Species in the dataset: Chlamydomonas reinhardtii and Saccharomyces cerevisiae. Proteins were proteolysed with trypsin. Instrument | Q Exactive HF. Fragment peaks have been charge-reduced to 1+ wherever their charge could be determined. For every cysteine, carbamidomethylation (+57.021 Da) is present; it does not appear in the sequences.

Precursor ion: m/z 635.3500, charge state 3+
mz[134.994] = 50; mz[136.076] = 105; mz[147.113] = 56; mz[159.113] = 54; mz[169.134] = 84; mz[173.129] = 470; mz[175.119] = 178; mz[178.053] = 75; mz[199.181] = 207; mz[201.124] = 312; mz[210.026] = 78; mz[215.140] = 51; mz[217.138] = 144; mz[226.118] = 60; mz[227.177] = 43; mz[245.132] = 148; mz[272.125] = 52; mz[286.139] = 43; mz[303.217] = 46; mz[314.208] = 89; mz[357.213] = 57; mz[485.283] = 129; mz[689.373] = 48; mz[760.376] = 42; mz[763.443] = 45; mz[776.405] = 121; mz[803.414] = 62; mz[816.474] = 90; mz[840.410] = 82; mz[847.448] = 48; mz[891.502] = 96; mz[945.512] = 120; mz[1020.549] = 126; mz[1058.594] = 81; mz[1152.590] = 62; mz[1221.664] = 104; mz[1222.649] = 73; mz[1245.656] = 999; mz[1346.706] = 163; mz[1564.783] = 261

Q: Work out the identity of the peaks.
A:
175.119 y1+
303.217 y2+
763.443 y6+
891.502 y7+
1020.549 y8+
1245.656 y10+
1346.706 y11+
201.124 b2+
314.208 b3+
173.129 a2+
199.181 int LI-CO
215.140 int LT
217.138 int IM-CO
226.118 int PQ
227.177 int LI
245.132 int IM

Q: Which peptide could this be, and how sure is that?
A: SLIMLTPQEQEAFLKR, very high, 99%

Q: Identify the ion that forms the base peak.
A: Peak m/z 1245.656 -> y10+: the last 10 residues (PQEQEAFLKR), charge 1+.

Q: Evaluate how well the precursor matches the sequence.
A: Against the calculated m/z of 635.3485, the error is +2.3 ppm.

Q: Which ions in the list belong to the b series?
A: b2 and b3.

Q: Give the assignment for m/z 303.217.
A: The ion at m/z 303.217 is y2+, corresponding to the last 2 residues (KR), charge 1+.